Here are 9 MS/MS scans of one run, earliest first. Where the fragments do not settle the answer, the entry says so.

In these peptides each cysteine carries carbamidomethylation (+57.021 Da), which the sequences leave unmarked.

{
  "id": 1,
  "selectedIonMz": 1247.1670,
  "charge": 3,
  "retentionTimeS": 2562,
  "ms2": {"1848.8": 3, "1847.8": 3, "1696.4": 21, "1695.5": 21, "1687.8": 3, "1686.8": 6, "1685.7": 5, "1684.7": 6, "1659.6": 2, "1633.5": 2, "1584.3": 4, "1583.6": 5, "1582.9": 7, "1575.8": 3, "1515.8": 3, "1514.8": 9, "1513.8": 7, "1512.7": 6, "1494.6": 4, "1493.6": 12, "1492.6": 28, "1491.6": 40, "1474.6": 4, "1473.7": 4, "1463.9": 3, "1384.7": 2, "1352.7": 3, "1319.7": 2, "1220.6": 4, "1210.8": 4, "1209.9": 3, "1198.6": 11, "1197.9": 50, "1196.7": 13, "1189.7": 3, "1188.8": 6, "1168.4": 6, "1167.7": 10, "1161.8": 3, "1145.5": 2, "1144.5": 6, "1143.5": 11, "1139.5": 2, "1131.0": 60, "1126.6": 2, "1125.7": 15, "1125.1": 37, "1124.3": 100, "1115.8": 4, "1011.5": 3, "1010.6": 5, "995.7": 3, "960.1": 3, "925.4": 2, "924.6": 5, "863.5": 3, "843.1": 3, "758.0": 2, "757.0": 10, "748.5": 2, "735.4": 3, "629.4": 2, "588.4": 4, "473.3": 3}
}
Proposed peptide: GYQPGAHTCSEMGDPCAAYGDCGVGEFCDDVAKR with an M+2 precursor 0.98
Modifications: only the fixed ones; Formula: C152H225N45O56S5; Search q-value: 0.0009
Fragment ions: 473.3 is y4, 588.4 is y5, 863.5 is y7, 1010.6 is y8, 1139.5 is y9, 1196.7 is y10, 1352.7 is y12, 1512.7 is y13, 757.0 is y13++, 1684.7 is y15, 843.1 is y15++, 1847.8 is y16, 924.6 is y16++, 960.1 is y17++, 995.7 is y18++, 1124.3 is y20++, 1463.9 is y26++, 1582.9 is y28++, 1695.5 is y31++, 1319.7 is b12, 1491.6 is b14, 1575.8 is b29++, 1473.7 is b14-H2O, 1011.5 is y8 13C, 1492.6 is b14 13C, 1513.8 is y13 13C, 1685.7 is y15 13C, 1848.8 is y16 13C

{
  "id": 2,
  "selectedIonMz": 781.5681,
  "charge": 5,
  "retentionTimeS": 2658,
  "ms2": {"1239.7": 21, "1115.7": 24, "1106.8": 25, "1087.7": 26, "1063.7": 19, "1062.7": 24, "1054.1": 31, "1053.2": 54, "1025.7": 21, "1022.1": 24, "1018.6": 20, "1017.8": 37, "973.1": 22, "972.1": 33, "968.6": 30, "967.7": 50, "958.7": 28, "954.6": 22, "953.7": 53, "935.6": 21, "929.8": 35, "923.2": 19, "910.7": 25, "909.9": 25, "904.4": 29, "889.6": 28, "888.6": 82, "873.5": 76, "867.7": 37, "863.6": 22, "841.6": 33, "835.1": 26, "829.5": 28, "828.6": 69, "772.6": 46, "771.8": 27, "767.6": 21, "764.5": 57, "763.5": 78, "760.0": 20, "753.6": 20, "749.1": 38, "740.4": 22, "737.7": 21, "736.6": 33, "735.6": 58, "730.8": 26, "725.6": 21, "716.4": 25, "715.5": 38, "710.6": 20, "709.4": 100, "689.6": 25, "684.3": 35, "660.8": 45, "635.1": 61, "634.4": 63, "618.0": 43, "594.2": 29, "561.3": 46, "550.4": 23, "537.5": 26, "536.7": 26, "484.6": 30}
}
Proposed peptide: QPDILHCHDWSTAHVAQSYWSDYHPYGLHKPR with an M+2 precursor 0.90
Modifications: only the fixed ones; Formula: C177H245N51O49S; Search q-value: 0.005
Fragment ions: 537.5 is y4, 967.7 is y8, 828.6 is y13++, 909.9 is y14++, 1017.8 is y16++, 1053.2 is y17++, 867.7 is y22+++, 929.8 is y23+++, 1087.7 is y9-NH3, 735.6 is y18+++ or y12++, 968.6 is y8 13C

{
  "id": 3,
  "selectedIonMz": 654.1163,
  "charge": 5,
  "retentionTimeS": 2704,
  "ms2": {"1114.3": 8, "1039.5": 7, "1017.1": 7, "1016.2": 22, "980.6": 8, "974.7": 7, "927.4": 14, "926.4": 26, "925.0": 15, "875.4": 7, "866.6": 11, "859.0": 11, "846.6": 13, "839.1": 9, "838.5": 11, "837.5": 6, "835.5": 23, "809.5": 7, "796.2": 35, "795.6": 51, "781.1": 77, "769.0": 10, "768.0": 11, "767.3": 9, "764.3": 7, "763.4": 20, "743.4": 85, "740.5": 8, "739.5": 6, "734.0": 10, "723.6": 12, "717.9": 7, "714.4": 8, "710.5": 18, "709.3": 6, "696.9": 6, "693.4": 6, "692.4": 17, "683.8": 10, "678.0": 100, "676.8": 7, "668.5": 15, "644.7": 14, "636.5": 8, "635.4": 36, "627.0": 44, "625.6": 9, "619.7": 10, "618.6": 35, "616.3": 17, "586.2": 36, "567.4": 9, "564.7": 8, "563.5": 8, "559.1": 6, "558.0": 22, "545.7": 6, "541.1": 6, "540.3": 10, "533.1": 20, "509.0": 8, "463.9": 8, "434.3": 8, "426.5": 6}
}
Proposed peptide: DRDGVGHNIDFHAVTGPGGGAPVLYAEEGETK with an M+1 precursor 0.99
Modifications: none; Formula: C141H213N41O49; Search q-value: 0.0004
Fragment ions: 434.3 is y4, 563.5 is y5, 692.4 is y6, 763.4 is y7, 926.4 is y8, 463.9 is y8++, 1039.5 is y9, 618.6 is y11++, 739.5 is y15++, 540.3 is b10++, 717.9 is b13++, 767.3 is b14++, 846.6 is b16++, 616.3 is b18+++, 635.4 is b19+++, 980.6 is b20++, 1016.2 is b21++, 678.0 is b21+++, 1114.3 is b23++, 743.4 is b23+++, 781.1 is b24+++, 693.4 is y6 13C, 764.3 is y7 13C, 927.4 is y8 13C

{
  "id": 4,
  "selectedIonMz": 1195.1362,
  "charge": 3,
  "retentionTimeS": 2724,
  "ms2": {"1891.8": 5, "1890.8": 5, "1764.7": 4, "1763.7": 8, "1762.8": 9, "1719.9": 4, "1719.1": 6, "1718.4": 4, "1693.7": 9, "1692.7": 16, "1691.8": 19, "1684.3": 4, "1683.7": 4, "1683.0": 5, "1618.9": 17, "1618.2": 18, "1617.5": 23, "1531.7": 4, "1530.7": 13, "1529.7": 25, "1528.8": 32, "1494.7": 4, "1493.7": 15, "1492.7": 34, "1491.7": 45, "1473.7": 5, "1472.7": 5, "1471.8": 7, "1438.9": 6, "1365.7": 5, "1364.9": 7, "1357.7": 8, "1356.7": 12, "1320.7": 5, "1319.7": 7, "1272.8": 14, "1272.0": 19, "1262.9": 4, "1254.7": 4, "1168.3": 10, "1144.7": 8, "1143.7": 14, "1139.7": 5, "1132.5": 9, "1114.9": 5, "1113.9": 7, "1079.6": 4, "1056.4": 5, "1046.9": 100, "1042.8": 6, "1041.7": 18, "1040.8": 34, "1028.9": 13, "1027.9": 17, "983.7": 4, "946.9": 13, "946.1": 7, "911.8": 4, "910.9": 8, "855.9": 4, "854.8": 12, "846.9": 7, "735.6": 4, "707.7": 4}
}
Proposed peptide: GYQ[+0.9840]PGAHTCSEMGDPCAAYGDCGVGEFCDDVAK with an M+1 precursor 0.70; GYQPGAHTCSEMGDPCAAYGDCGVGEFCDDVAK with an M+2 precursor 0.20
The 1 Da shift has two readings: isotope or deamidation.
Fragment ions (first sequence): 1040.8 is y9, 1139.7 is y10, 1356.7 is y12, 1471.8 is y13, 1528.8 is y14, 1691.8 is y15, 1762.8 is y16, 1617.5 is y30++, 910.9 is b17++, 946.9 is b18++, 1027.9 is b19++, 1272.0 is b24++, 1438.9 is b27++, 1041.7 is y9 13C, 1357.7 is y12 13C, 1472.7 is y13 13C, 1529.7 is y14 13C, 1692.7 is y15 13C, 1763.7 is y16 13C

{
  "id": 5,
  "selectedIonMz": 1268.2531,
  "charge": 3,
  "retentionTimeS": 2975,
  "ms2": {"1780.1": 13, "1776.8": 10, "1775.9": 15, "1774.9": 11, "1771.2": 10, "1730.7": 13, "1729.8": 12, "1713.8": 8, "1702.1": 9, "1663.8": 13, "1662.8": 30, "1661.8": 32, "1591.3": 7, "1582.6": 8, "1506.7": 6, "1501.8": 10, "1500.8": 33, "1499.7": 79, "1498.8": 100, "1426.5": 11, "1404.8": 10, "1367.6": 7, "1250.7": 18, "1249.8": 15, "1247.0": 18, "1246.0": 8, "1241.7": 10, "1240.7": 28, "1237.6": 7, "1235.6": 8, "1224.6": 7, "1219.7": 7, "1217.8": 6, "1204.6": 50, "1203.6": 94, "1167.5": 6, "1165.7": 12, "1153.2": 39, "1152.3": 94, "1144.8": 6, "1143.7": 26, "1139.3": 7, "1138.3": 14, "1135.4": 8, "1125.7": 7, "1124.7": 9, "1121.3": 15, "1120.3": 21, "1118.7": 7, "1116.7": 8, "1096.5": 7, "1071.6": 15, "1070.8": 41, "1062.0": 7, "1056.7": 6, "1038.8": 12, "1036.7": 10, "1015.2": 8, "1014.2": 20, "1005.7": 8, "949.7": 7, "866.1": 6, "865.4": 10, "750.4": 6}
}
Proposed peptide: NHFPAHYQGISDTNM[+15.9949]PAELYPNYCTIEYTLPK with an M+2 precursor 0.45; NHFPAHYQGISDTN[+0.9840]M[+15.9949]PAELYPNYCTIEYTLPK with an M+1 precursor 0.35; NHFPAHYQGISDTNM[+15.9949]PAELYPN[+0.9840]YCTIEYTLPK with an M+1 precursor 0.05; something unlisted 0.15
The 1 Da shift has two readings: isotope or deamidation.
Fragment ions (first sequence): 750.4 is y6, 1124.7 is y9, 1498.8 is y12, 1661.8 is y13, 1774.9 is y14, 1036.7 is y17++, 1217.8 is y20++, 1702.1 is y29++, 1165.7 is b10, 1367.6 is b12, 1582.6 is b14, 1729.8 is b15, 865.4 is b15++, 949.7 is b17++, 1014.2 is b18++, 1070.8 is b19++, 1152.3 is b20++, 1235.6 is b11-NH3, 1713.8 is b29-H2O++, 1224.6 is a11, 1125.7 is y9 13C, 1499.7 is y12 13C, 1662.8 is y13 13C, 1730.7 is b15 13C

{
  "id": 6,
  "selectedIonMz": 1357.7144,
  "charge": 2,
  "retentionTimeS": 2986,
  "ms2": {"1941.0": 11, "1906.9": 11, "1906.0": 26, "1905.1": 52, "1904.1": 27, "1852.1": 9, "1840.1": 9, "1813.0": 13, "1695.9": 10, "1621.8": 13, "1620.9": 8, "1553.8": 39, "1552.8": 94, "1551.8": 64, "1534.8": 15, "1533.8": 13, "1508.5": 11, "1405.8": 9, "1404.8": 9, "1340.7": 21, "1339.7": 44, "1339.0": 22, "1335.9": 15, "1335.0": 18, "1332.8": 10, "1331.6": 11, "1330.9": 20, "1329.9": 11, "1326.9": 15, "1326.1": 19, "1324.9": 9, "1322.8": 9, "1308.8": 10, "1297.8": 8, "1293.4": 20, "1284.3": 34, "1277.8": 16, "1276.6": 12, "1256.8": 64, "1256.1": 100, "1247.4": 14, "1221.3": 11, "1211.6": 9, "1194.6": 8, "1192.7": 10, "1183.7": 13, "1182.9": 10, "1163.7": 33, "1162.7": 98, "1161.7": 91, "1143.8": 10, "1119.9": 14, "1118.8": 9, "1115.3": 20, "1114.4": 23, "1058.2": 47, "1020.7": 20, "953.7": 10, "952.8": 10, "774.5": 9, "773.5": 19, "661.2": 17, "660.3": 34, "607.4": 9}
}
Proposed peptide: TTPGELPLPWSEKDPYKLPSSIEK with an M+2 precursor 0.99
Modifications: none; Formula: C125H194N28O39; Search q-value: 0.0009
Fragment ions: 660.3 is y6, 773.5 is y7, 1161.7 is y10, 1276.6 is y11, 1404.8 is y12, 1620.9 is y14, 1904.1 is y16, 952.8 is y16++, 1114.4 is y19++, 1256.1 is y22++, 1308.8 is b12, 1551.8 is b14, 1162.7 is b21++, 1534.8 is b14-NH3, 1533.8 is y13 or b14-H2O, 661.2 is y6 13C, 774.5 is y7 13C, 1405.8 is y12 13C

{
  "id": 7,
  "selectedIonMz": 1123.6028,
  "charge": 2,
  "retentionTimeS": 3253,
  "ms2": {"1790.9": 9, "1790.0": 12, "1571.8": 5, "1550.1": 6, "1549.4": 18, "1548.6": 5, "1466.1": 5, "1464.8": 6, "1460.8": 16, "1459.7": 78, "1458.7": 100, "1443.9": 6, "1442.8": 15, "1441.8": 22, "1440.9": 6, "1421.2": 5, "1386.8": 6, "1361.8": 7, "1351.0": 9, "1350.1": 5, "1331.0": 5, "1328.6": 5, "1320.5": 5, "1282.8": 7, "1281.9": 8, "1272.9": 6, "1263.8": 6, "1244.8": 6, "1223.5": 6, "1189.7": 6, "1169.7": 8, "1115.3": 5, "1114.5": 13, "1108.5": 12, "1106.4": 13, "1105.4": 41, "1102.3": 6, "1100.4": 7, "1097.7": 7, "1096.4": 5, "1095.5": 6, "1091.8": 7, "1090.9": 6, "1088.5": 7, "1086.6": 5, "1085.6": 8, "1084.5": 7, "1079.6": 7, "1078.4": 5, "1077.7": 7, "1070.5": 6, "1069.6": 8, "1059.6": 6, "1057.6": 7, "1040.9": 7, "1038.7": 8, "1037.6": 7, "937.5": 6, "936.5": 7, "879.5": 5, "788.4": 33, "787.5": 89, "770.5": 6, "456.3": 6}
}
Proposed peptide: RIGEGVVAGFAGSAADGLSLLER with an M+1 precursor 0.60; something unlisted 0.40
Fragment ions: 787.5 is y7, 1790.0 is y19, 456.3 is b4, 1057.6 is b11, 1458.7 is b16, 770.5 is y7-NH3, 1441.8 is b16-NH3, 788.4 is y7 13C, 1442.8 is b16-NH3 13C, 1459.7 is b16 13C, 1790.9 is y19 13C

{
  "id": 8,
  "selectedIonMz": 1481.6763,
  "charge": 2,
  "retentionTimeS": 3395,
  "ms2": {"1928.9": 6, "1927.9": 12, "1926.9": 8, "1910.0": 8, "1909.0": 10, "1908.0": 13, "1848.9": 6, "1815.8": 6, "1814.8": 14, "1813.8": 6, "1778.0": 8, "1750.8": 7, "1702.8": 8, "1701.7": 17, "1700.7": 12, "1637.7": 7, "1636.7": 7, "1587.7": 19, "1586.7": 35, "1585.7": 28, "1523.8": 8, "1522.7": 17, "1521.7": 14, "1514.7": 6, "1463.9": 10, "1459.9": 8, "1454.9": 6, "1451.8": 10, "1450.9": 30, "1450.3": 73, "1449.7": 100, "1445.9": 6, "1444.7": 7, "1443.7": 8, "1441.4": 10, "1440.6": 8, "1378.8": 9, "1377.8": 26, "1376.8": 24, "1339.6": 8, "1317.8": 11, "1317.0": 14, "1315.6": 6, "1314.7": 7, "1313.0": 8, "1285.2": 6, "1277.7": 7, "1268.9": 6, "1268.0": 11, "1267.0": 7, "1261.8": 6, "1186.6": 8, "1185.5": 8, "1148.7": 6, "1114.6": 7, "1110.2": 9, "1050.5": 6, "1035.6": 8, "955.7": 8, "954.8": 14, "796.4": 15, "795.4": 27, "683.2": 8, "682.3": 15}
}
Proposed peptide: TIDVEADKYLLDAAEEAGM[+15.9949]DLPYSCR with an M+1 precursor 0.99
Modifications: oxidation on M19; Formula: C126H197N31O47S2; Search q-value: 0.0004
Fragment ions: 682.3 is y5, 795.4 is y6, 1114.6 is y9, 1185.5 is y10, 1314.7 is y11, 1443.7 is y12, 1514.7 is y13, 1585.7 is y14, 1700.7 is y15, 1813.8 is y16, 1926.9 is y17, 1317.0 is y23++, 1035.6 is b9, 1148.7 is b10, 1261.8 is b11, 1376.8 is b12, 683.2 is y5 13C, 796.4 is y6 13C, 1315.6 is y11 13C, 1444.7 is y12 13C, 1586.7 is y14 13C

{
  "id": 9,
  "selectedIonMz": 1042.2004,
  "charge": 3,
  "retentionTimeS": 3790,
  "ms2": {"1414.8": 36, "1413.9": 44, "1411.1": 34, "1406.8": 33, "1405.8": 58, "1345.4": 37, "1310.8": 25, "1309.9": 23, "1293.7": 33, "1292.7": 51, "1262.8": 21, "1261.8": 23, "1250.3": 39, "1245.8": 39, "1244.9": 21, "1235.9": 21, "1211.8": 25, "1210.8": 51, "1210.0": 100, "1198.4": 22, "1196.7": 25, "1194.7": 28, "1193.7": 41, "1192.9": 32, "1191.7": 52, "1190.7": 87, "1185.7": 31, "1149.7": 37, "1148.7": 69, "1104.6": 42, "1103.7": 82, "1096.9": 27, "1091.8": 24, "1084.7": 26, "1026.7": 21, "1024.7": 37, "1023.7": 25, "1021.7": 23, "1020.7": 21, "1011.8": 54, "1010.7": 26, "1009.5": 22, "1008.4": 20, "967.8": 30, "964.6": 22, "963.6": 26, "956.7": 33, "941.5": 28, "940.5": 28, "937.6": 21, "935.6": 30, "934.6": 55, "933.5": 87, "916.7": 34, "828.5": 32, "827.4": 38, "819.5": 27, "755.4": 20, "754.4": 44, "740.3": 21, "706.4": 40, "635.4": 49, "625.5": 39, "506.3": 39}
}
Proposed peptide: ALLPMVEPNDIVLGGWDISGLNLAEAMER with an M+1 precursor 0.90
Modifications: none; Formula: C138H223N35O43S2; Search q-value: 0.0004
Fragment ions: 506.3 is y4, 635.4 is y5, 706.4 is y6, 819.5 is y7, 933.5 is y8, 1103.7 is y10, 1190.7 is y11, 916.7 is y17++, 1185.7 is y22++, 1250.3 is y23++, 1413.9 is y26++, 625.5 is b6, 754.4 is b7, 1193.7 is b11, 1292.7 is b12, 1405.8 is b13, 967.8 is b18++, 1210.0 is b23++, 1309.9 is b25++, 1345.4 is b26++, 1411.1 is b27++, 937.6 is a9, 755.4 is b7 13C, 934.6 is y8 13C, 1104.6 is y10 13C, 1191.7 is y11 13C, 1194.7 is b11 13C, 1293.7 is b12 13C, 1406.8 is b13 13C

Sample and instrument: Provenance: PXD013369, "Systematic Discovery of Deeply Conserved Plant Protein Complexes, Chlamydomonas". Material from Chlamydomonas reinhardtii was analysed. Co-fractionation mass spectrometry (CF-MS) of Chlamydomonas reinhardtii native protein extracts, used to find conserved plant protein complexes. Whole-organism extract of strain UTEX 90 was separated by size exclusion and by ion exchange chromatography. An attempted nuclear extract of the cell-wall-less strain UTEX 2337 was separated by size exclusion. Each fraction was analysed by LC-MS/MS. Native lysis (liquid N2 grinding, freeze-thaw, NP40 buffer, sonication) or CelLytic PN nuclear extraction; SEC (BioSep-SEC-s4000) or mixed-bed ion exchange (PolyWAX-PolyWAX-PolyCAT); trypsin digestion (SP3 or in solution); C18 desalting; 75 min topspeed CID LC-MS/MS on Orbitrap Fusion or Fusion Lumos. Sample conditions: run type: fraction series; material: whole cells; fraction: 50. The protein sample was treated with trypsin for digestion. Spectra were acquired by CID fragmentation. MS2 resolution: low (0.5 m/z tolerance).